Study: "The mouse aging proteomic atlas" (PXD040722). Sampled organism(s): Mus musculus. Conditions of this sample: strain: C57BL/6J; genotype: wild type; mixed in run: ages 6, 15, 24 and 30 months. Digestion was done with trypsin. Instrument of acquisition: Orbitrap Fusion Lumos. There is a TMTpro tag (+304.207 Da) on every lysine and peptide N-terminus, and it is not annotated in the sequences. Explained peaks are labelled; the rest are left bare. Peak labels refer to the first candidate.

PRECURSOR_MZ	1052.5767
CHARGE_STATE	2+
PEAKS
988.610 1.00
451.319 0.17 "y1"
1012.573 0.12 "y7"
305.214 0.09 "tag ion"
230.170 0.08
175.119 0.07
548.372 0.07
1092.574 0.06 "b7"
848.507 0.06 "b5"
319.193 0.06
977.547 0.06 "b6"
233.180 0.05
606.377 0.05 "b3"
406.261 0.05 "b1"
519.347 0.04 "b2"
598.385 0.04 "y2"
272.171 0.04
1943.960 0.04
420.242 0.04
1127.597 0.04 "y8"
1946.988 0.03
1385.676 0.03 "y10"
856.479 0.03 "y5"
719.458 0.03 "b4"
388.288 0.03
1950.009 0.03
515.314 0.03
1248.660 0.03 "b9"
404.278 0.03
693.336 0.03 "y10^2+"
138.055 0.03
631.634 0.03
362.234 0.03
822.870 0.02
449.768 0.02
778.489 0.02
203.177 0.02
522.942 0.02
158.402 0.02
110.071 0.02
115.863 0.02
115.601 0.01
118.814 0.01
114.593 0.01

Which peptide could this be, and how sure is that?
TLSLEEN(+0.98)GVGSNFK (99%)

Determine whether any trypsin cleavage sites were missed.
No missed cleavages.